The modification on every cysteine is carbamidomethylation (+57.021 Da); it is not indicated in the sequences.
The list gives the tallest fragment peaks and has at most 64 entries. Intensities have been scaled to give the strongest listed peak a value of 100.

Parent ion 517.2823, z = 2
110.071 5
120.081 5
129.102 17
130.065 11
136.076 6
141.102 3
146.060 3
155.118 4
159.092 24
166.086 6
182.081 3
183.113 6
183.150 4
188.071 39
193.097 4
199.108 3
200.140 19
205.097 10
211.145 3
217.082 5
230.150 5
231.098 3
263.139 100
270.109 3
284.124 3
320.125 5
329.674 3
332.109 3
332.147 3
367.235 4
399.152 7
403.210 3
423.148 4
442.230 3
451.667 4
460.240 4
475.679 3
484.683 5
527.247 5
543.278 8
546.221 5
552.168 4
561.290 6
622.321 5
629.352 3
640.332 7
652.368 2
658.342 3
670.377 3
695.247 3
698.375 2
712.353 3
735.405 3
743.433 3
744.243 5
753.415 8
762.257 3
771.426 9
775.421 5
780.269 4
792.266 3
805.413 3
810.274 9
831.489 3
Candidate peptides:
- TKTETPIPF (confidence 0.99)
PTMs: none
Molecular formula: C48H76N10O15
Precursor mass error: +0.9 ppm
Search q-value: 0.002
Source protein: HEAT repeat-containing protein 1 homolog (toe-1, Q23495)
Position in protein: 169-177
Organism: Caenorhabditis elegans
Neutral mass: 1032.550 Da
Order not shown by the fragments: T1-K2, T3-E4
Peak labels: 263.14 (y2) | 771.43 (b7) | 753.42 (b7-18) | 543.28 (b5-18) | 640.33 (b6-18) | 561.29 (b5) | 166.09 (y1) | 230.15 (b2) | 120.08 (imm(F)) | 460.24 (b4) | 658.34 (b6) | 743.43 (a7) | 329.67 (b6^2) | 442.23 (b4-18) | 332.15 (int. TET)

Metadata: Origin (species): Caenorhabditis elegans. Recorded for this sample: strain: syp-4::ha(ie29); gfp::cosa-1(meIs8); genotype: HA-tagged SYP-4, GFP-tagged COSA-1; material: meiotic nuclei from germline; time: young adult (48 hours after L1); medium: peptone-enriched nematode growth medium with E. coli OP50; treatment: bait: anti-HA antibody (SYP-4::HA); extract: anti-HA immunoprecipitation, in-gel digestion. Protease: chymotrypsin.